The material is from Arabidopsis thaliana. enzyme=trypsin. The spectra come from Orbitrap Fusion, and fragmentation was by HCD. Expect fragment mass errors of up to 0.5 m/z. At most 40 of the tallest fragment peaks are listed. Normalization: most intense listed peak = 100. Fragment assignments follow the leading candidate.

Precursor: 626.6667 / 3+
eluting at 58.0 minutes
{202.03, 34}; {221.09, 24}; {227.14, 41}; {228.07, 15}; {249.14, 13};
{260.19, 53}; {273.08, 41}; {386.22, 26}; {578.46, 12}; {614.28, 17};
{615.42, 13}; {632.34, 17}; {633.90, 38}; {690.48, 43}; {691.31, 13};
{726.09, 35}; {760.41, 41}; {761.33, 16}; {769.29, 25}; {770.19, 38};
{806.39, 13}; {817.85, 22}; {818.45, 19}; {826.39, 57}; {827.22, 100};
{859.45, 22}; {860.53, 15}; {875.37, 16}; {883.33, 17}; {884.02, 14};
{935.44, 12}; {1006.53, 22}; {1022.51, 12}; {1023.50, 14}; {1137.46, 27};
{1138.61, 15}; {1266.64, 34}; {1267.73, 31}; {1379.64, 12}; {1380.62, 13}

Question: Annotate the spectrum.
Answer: 260.19 = y2 +LK, 632.34 = y5 +QED, 760.41 = y6 +K, 859.45 = y7 +V, 1022.51 = y8 +Y, 1137.46 = y9 +D, 1266.64 = y10 +E, 633.90 = y10++, 1379.64 = y11 +I, 690.48 = y11++, 726.09 = y12++ +A, 769.29 = y13++ +S, 826.39 = y14++ +N, 883.33 = y15++ +I, 227.14 = b2 +LI, 614.28 = y5-H2O, 817.85 = y14-NH3++ or y14-H2O++, 761.33 = y6 isotope, 860.53 = y7 isotope, 1138.61 = y9 isotope, 1267.73 = y10 isotope, 1380.62 = y11 isotope

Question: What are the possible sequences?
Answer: LINSAIEDYVKQEDLK
Confidence: 0.99

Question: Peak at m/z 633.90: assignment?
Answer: m/z 633.90: y10++, the last 10 residues (EDYVKQEDLK), charge 2+.